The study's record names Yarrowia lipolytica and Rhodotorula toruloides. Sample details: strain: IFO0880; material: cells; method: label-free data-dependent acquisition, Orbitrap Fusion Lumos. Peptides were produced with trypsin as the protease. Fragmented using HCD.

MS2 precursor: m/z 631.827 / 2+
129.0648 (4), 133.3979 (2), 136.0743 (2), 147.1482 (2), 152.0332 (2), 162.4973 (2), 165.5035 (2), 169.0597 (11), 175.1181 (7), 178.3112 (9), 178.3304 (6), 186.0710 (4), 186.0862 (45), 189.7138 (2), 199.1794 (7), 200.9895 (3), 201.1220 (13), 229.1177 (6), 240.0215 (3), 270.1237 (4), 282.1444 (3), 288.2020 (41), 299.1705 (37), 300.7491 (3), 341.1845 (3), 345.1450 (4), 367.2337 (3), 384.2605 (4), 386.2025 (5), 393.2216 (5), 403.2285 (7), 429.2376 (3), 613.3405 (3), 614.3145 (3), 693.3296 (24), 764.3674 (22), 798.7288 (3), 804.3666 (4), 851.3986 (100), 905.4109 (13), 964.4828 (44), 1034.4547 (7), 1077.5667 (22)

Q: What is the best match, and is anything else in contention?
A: GQLISAGQDAFR - 99%

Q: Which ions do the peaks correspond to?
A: 129.0648 internal-AG, 169.0597 b2-NH3, 175.1181 y1, 186.0862 b2, 201.1220 internal-IS, 282.1444 b3-NH3, 299.1705 b3, 393.2216 y3, 693.3296 y6, 764.3674 y7, 851.3986 y8, 964.4828 y9, 1077.5667 y10

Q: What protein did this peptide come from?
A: Ribosome assembly protein 1 (AAT19DRAFT_8556, A0A2T0AHK1, Rhodotorula toruloides), residues 974 to 985 (other genes whose proteins hold it: 3).

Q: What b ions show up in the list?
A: b2 and b3.

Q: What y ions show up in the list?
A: y1, y3, y6, y7, y8, y9 and y10.